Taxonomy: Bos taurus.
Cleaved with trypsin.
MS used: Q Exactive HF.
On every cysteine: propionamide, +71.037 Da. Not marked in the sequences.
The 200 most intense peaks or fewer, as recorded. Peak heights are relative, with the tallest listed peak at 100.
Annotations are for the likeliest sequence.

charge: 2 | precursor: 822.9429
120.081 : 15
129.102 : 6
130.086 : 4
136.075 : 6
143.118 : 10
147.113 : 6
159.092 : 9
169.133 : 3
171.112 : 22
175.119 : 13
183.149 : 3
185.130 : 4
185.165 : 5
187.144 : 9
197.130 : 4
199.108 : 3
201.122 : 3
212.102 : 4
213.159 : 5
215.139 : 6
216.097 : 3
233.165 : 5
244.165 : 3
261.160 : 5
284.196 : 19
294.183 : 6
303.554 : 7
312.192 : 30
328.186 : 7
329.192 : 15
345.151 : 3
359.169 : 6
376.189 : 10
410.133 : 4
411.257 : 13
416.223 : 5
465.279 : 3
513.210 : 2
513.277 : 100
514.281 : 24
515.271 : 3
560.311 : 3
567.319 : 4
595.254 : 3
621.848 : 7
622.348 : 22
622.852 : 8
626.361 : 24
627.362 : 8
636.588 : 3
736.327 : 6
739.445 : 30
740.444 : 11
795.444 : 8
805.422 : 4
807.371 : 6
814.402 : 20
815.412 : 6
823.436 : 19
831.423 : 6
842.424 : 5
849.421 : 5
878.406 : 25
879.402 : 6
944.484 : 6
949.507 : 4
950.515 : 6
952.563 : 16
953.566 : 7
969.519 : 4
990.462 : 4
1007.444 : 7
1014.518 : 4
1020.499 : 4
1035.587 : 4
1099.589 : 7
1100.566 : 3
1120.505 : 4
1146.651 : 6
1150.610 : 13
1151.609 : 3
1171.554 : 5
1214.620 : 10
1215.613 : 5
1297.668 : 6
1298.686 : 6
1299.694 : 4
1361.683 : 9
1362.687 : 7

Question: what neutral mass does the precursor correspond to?
With 1.00728 as the proton mass, (m/z − 1.00728) × 2 = 1643.871 Da.

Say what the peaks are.
513.277 = y5; 739.445 = y7; 514.281 = y5 isotope; 626.361 = y6; 171.112 = b2; 284.196 = b3; 952.563 = y10; 329.192 = y3; 120.081 = immonium F; 411.257 = LLPS internal; 175.119 = y1; 740.444 = y7 isotope; 376.189 = IFD internal; 1214.620 = y12; 143.118 = a2; 1361.683 = y13; 627.362 = y6 isotope; 1099.589 = y11; 953.566 = y10 isotope; 1362.687 = y13 isotope; 1298.686 = b13-H2O; 807.371 = b8; 213.159 = VI internal; 185.165 = VI-CO internal; 1215.613 = y12 isotope; 233.165 = IF-CO internal; 261.160 = IF internal; 416.223 = y4; 1035.587 = y11-CH4SO; 1299.694 = b13-H2O isotope

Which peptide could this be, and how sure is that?
AVIFDM[+15.9949]GGVLLPSPGR - 0.99

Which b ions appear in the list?
b2, b3 and b8.

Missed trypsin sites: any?
No missed cleavages.

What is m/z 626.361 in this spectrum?
The ion at m/z 626.361 is y6, corresponding to the last 6 residues (LPSPGR), charge 1+.

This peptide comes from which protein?
Acyl-CoA dehydrogenase family member 10 (LOC511425, A0AAA9TJ26), residues 110 to 125.